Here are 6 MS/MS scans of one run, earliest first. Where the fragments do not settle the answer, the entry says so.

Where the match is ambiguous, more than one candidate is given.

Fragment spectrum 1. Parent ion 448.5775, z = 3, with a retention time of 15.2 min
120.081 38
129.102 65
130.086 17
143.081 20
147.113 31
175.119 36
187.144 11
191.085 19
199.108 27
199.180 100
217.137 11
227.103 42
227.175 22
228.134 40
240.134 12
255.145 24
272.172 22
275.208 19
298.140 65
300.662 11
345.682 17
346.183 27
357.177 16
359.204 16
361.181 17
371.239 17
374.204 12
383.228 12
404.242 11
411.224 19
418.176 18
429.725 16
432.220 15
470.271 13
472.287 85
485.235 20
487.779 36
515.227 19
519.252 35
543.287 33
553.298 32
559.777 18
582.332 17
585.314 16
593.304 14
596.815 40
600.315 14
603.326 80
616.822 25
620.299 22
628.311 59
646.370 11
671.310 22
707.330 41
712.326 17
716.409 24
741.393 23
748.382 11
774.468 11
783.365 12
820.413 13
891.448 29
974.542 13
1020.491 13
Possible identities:
1) LIPEALSTSQER (confidence 99%)
Chemical formula: C57H98N16O21; Calculated monoisotopic mass: 1342.7092 Da; Precursor error: +1.1 ppm; Measured neutral mass: 1342.711 Da
Assigned peaks:
120.081 38 none
129.102 65 none
130.086 17 none
143.081 20 none
147.113 31 none
175.119 36 y(1)
187.144 11 none
191.085 19 none
199.108 27 none
199.180 100 a(2)
217.137 11 none
227.103 42 none
227.175 22 b(2)
228.134 40 none
240.134 12 none
255.145 24 none
272.172 22 none
275.208 19 none
298.140 65 none
300.662 11 none
345.682 17 none
346.183 27 none
357.177 16 none
359.204 16 none
361.181 17 none
371.239 17 none
374.204 12 none
383.228 12 none
404.242 11 none
411.224 19 none
418.176 18 none
429.725 16 none
432.220 15 y(3)
470.271 13 none
472.287 85 none
485.235 20 none
487.779 36 none
515.227 19 none
519.252 35 y(4)
543.287 33 none
553.298 32 none
559.777 18 none
582.332 17 none
585.314 16 none
593.304 14 none
596.815 40 none
600.315 14 none
603.326 80 none
616.822 25 none
620.299 22 y(5)
628.311 59 none
646.370 11 none
671.310 22 none
707.330 41 y(6)
712.326 17 none
716.409 24 none
741.393 23 none
748.382 11 none
774.468 11 none
783.365 12 none
820.413 13 y(7)
891.448 29 y(8)
974.542 13 none
1020.491 13 y(9)
Likely co-fragmented peptide: KC[Carbamidomethyl]EPIIMTVPR, charge 3, m/z 448.58; its peaks: y(2) = 272.172, y(3) = 371.239, b(3) = 418.176, y(4) = 472.287, b(4) = 515.227, y(5) = 603.326, b(5) = 628.311, y(6) = 716.409, b(6) = 741.393

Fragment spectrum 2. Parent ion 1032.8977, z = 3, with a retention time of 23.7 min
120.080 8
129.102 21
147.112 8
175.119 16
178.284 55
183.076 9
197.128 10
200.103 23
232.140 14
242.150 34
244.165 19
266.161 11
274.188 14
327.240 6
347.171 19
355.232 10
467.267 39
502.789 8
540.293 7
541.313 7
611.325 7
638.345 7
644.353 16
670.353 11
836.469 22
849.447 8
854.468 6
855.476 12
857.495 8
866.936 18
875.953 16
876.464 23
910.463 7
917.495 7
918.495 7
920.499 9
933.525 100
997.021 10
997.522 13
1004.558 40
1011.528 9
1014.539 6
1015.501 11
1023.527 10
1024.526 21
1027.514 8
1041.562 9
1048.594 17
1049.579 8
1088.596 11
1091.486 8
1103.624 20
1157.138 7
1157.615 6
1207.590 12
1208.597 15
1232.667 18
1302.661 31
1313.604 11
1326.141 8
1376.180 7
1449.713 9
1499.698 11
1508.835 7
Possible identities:
1) AAVLWELHKPFTIEDIEVAPPKAHEVR with an M+1 precursor (confidence 99%)
Chemical formula: C144H223N37O39; Calculated monoisotopic mass: 3094.6604 Da; Source protein: Alcohol dehydrogenase 1 (Adh1, P00329); Species: Mus musculus; Measured neutral mass: 3095.671 Da (M+1 peak)
Assigned peaks:
120.080 8 immonium F
129.102 21 none
147.112 8 none
175.119 16 y(1)
178.284 55 none
183.076 9 none
197.128 10 none
200.103 23 none
232.140 14 none
242.150 34 b(3)
244.165 19 none
266.161 11 internal HK
274.188 14 y(2)
327.240 6 a(4)
347.171 19 none
355.232 10 b(4)
467.267 39 y(8)^2
502.789 8 y(9)^2
540.293 7 y(4)
541.313 7 b(5)
611.325 7 y(5)
638.345 7 b(11)-NH3^2
644.353 16 none
670.353 11 b(6)
836.469 22 y(7)
849.447 8 none
854.468 6 none
855.476 12 none
857.495 8 none
866.936 18 none
875.953 16 b(15)^2
876.464 23 none
910.463 7 none
917.495 7 none
918.495 7 none
920.499 9 b(8)
933.525 100 y(8)
997.021 10 b(17)^2
997.522 13 b(17)^2 isotope
1004.558 40 y(9)
1011.528 9 none
1014.539 6 none
1015.501 11 none
1023.527 10 none
1024.526 21 y(18)^2
1027.514 8 none
1041.562 9 none
1048.594 17 b(9)
1049.579 8 none
1088.596 11 y(19)^2
1091.486 8 none
1103.624 20 y(10)
1157.138 7 y(20)^2
1157.615 6 none
1207.590 12 none
1208.597 15 none
1232.667 18 y(11)
1302.661 31 none
1313.604 11 none
1326.141 8 none
1376.180 7 none
1449.713 9 none
1499.698 11 none
1508.835 7 none

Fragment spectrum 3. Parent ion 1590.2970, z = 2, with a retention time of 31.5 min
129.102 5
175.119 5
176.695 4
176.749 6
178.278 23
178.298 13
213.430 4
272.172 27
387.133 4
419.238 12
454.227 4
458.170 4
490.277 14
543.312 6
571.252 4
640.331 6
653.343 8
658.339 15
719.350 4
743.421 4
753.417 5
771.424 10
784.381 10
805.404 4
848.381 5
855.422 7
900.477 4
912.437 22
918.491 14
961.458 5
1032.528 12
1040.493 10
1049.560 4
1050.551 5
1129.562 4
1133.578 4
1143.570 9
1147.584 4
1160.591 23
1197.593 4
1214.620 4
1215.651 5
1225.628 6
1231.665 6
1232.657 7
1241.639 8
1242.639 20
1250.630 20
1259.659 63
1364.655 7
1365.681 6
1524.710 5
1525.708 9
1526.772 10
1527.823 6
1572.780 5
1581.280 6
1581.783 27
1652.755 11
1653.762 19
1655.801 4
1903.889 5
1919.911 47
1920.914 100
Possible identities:
1) AKLTEDLFNQVPGIQC[Carbamidomethyl]NPLQGAMYAFPR with an M+1 precursor (confidence 98%)
Chemical formula: C142H220N38O41S2; Calculated monoisotopic mass: 3177.5740 Da; Source protein: Alanine aminotransferase 2 (Gpt2, Q8BGT5); Species: Mus musculus; Measured neutral mass: 3178.579 Da (M+1 peak)
Assigned peaks:
129.102 5 none
175.119 5 y(1)
176.695 4 none
176.749 6 none
178.278 23 none
178.298 13 none
213.430 4 none
272.172 27 y(2)
387.133 4 none
419.238 12 y(3)
454.227 4 none
458.170 4 none
490.277 14 y(4)
543.312 6 b(5)
571.252 4 none
640.331 6 b(6)-H2O
653.343 8 y(5)
658.339 15 b(6)
719.350 4 none
743.421 4 none
753.417 5 b(7)-H2O
771.424 10 b(7)
784.381 10 y(6)
805.404 4 none
848.381 5 none
855.422 7 y(7)
900.477 4 b(8)-H2O
912.437 22 y(8)
918.491 14 b(8)
961.458 5 none
1032.528 12 b(9)
1040.493 10 y(9)
1049.560 4 none
1050.551 5 none
1129.562 4 none
1133.578 4 none
1143.570 9 b(10)-NH3
1147.584 4 none
1160.591 23 b(10)
1197.593 4 none
1214.620 4 none
1215.651 5 none
1225.628 6 none
1231.665 6 a(11)
1232.657 7 none
1241.639 8 b(11)-H2O
1242.639 20 b(11)-NH3
1250.630 20 y(11)
1259.659 63 b(11)
1364.655 7 y(12)
1365.681 6 none
1524.710 5 y(13)
1525.708 9 y(13) isotope
1526.772 10 none
1527.823 6 none
1572.780 5 none
1581.280 6 p-NH3^2
1581.783 27 p-NH3^2 isotope
1652.755 11 y(14)
1653.762 19 y(14) isotope
1655.801 4 none
1903.889 5 none
1919.911 47 y(17)
1920.914 100 y(17) isotope

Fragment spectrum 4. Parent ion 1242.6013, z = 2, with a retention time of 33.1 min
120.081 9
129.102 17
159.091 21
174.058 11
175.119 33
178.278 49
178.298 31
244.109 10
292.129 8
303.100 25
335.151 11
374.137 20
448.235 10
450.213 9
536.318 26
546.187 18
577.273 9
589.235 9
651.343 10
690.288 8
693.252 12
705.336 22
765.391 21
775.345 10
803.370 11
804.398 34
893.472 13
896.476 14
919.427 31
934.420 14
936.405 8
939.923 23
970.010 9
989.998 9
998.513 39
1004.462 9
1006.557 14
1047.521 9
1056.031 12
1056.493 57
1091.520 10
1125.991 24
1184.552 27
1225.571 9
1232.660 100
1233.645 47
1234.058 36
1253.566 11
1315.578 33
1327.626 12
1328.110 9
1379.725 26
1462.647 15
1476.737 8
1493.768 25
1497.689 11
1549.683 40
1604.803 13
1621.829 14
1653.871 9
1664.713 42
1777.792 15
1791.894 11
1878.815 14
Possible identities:
1) [Carbamyl]-MEANGFGLQNFPELKNDTFLR (confidence 80%)
Measured neutral mass: 2483.188 Da
Assigned peaks:
120.081 9 immonium F
129.102 17 none
159.091 21 none
174.058 11 none
175.119 33 y(1)
178.278 49 none
178.298 31 none
244.109 10 none
292.129 8 none
303.100 25 none
335.151 11 none
374.137 20 none
448.235 10 none
450.213 9 none
536.318 26 y(4)
546.187 18 none
577.273 9 none
589.235 9 none
651.343 10 y(5)
690.288 8 none
693.252 12 none
705.336 22 none
765.391 21 y(6)
775.345 10 none
803.370 11 none
804.398 34 none
893.472 13 y(7)
896.476 14 y(15)^2
919.427 31 none
934.420 14 none
936.405 8 none
939.923 23 none
970.010 9 y(16)^2
989.998 9 y(17)-NH3^2
998.513 39 y(17)^2
1004.462 9 none
1006.557 14 y(8)
1047.521 9 none
1056.031 12 none
1056.493 57 none
1091.520 10 none
1125.991 24 none
1184.552 27 none
1225.571 9 none
1232.660 100 y(10)
1233.645 47 none
1234.058 36 none
1253.566 11 none
1315.578 33 none
1327.626 12 none
1328.110 9 none
1379.725 26 y(11)
1462.647 15 none
1476.737 8 y(12)-NH3
1493.768 25 y(12)
1497.689 11 none
1549.683 40 none
1604.803 13 y(13)-NH3
1621.829 14 y(13)
1653.871 9 none
1664.713 42 none
1777.792 15 none
1791.894 11 none
1878.815 14 none

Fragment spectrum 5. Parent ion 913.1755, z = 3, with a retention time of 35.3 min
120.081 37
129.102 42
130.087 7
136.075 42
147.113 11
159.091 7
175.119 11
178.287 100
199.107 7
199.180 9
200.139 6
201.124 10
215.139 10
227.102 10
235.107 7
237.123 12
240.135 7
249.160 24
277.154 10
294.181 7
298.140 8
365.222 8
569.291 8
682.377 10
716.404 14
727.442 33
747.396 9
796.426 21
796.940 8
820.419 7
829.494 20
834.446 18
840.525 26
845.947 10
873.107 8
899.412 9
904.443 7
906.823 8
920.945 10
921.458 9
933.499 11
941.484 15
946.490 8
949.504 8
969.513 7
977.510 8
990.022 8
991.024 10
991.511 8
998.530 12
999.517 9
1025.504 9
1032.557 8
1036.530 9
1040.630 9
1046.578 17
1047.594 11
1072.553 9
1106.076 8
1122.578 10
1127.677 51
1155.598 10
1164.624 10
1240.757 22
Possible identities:
1) ALRDFLLKEYGGLDVLVNNAGIAFK with an M+1 precursor (confidence 90%)
Chemical formula: C127H202N32O35; Calculated monoisotopic mass: 2735.5010 Da; Source protein: Carbonyl reductase [NADPH] 1 (Cbr1, P48758); Species: Mus musculus; Measured neutral mass: 2736.505 Da (M+1 peak)
Assigned peaks:
120.081 37 immonium F
129.102 42 y(1)-H2O
130.087 7 y(1)-NH3
136.075 42 immonium Y
147.113 11 y(1)
159.091 7 none
175.119 11 none
178.287 100 none
199.107 7 none
199.180 9 none
200.139 6 none
201.124 10 none
215.139 10 none
227.102 10 none
235.107 7 none
237.123 12 none
240.135 7 none
249.160 24 none
277.154 10 y(2)-NH3
294.181 7 y(2)
298.140 8 none
365.222 8 y(3)
569.291 8 none
682.377 10 b(12)^2
716.404 14 b(6)
727.442 33 none
747.396 9 none
796.426 21 b(14)^2
796.940 8 none
820.419 7 none
829.494 20 b(7)
834.446 18 y(8)
840.525 26 none
845.947 10 b(15)^2
873.107 8 none
899.412 9 none
904.443 7 none
906.823 8 p-H2O^3
920.945 10 none
921.458 9 none
933.499 11 y(9)
941.484 15 none
946.490 8 none
949.504 8 none
969.513 7 none
977.510 8 none
990.022 8 none
991.024 10 none
991.511 8 none
998.530 12 none
999.517 9 none
1025.504 9 none
1032.557 8 none
1036.530 9 none
1040.630 9 none
1046.578 17 none
1047.594 11 none
1072.553 9 none
1106.076 8 none
1122.578 10 none
1127.677 51 none
1155.598 10 none
1164.624 10 none
1240.757 22 none

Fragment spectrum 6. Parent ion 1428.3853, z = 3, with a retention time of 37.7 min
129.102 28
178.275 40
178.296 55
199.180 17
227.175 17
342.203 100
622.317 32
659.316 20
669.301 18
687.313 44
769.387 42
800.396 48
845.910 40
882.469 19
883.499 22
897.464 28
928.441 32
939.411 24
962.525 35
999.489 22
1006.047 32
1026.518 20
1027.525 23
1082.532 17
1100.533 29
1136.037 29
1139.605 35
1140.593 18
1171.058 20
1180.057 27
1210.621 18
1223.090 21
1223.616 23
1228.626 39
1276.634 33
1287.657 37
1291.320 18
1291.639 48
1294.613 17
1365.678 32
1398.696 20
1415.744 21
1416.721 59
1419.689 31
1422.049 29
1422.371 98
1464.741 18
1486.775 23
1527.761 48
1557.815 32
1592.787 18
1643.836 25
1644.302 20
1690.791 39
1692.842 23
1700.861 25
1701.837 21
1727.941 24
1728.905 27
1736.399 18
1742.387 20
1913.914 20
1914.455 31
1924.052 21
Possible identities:
1) ESGYLHIQATKPDTVGC[Carbamidomethyl]ALN[Deamidated]DSPVGLAAYILEKFSTWTK with an M+1 precursor (confidence 90%)
Chemical formula: C193H297N47O61S; Calculated monoisotopic mass: 4281.1304 Da; Source protein: Epoxide hydrolase 1 (Ephx1, Q9D379); Species: Mus musculus; Measured neutral mass: 4282.134 Da (M+1 peak)
Assigned peaks:
129.102 28 y(1)-H2O
178.275 40 none
178.296 55 none
199.180 17 internal IL-CO
227.175 17 internal IL
342.203 100 none
622.317 32 y(5)
659.316 20 a(6)
669.301 18 b(6)-H2O
687.313 44 b(6)
769.387 42 y(6)
800.396 48 b(7)
845.910 40 none
882.469 19 none
883.499 22 none
897.464 28 none
928.441 32 b(8)
939.411 24 none
962.525 35 y(17)^2
999.489 22 b(9)
1006.047 32 y(18)^2
1026.518 20 y(8)
1027.525 23 y(8) isotope
1082.532 17 b(10)-H2O
1100.533 29 b(10)
1136.037 29 none
1139.605 35 y(9)
1140.593 18 none
1171.058 20 b(22)-H2O^2
1180.057 27 b(22)^2
1210.621 18 b(11)-H2O
1223.090 21 none
1223.616 23 none
1228.626 39 b(11)
1276.634 33 none
1287.657 37 none
1291.320 18 none
1291.639 48 none
1294.613 17 none
1365.678 32 none
1398.696 20 b(27)^2
1415.744 21 y(11)
1416.721 59 none
1419.689 31 none
1422.049 29 p-H2O^3
1422.371 98 p-NH3^3
1464.741 18 none
1486.775 23 y(12)
1527.761 48 y(28)^2
1557.815 32 y(13)
1592.787 18 none
1643.836 25 none
1644.302 20 none
1690.791 39 none
1692.842 23 none
1700.861 25 none
1701.837 21 none
1727.941 24 y(15)
1728.905 27 none
1736.399 18 none
1742.387 20 none
1913.914 20 none
1914.455 31 y(35)-H2O^2
1924.052 21 y(17)

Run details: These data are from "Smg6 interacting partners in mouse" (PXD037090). The biological source of the sample is Mus musculus. Sample conditions: material: chromatoid body from testis; genotype: Smg6 germ-cell conditional knockout (Ngn3-Cre); extract: DDX4 immunoprecipitation (chromatoid body isolation). The protease here was trypsin. MS2 spectra: HCD, acquired on LTQ Orbitrap Elite.